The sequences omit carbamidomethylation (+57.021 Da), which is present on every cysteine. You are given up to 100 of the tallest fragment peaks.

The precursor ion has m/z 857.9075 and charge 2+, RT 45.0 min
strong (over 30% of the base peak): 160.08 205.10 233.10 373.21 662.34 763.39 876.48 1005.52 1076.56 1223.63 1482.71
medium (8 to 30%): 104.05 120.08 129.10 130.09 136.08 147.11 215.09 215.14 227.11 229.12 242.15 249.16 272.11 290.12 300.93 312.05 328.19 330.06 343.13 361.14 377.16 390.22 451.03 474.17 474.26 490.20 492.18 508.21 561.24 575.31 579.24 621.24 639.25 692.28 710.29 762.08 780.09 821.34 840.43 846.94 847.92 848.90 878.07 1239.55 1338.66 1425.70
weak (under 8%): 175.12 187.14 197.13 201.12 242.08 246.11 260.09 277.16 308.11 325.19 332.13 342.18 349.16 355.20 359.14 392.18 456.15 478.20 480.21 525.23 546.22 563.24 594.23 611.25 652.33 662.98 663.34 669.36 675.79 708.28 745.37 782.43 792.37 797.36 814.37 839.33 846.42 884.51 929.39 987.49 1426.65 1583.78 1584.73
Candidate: MTGSDFAEITSTTPEK
Match confidence: firm
Mods: none | Elemental formula: C72H115N17O29S | Theoretical neutral mass: 1713.7767 Da | Bonds covered: 14 of 15 | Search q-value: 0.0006 | Observed mass: 1713.800 Da
Peaks accounted for: y3 373.21; y10 1076.56; y7 763.39; y9 1005.52; y8 876.48; b2 233.10; a2 205.10; y14 1482.71; y11 1223.63; y6 662.34; imm M 104.05; y4 474.26; b5 492.18; y12 1338.66; internal TGSD 361.14; y1 147.11; b3-H2O 272.11; b5-H2O 474.17; imm F 120.08; y13 1425.70; b6-H2O 621.24; y1-H2O 129.10; internal IT 215.14; b4 377.16; y5 575.31; b7-H2O 692.28; prec-H2O^2+ 848.90; b2-H2O 215.09; b6 639.25; internal PE 227.11; b3 290.12; b7 710.29; y1-NH3 130.09; b4-H2O 359.14; y15 1583.78; internal TGS 246.11; b8 839.33; y3-H2O 355.20; internal GSD 260.09; internal GSD-H2O 242.08; internal IT-H2O 197.13; a4 349.16; internal IT-CO 187.14

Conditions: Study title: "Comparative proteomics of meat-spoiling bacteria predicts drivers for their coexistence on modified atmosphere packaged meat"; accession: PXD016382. The sample: material: bacterial cells; medium: meat simulation medium; time: exponential growth phase. Cleaved with trypsin. Setup: Q Exactive HF-X, HCD.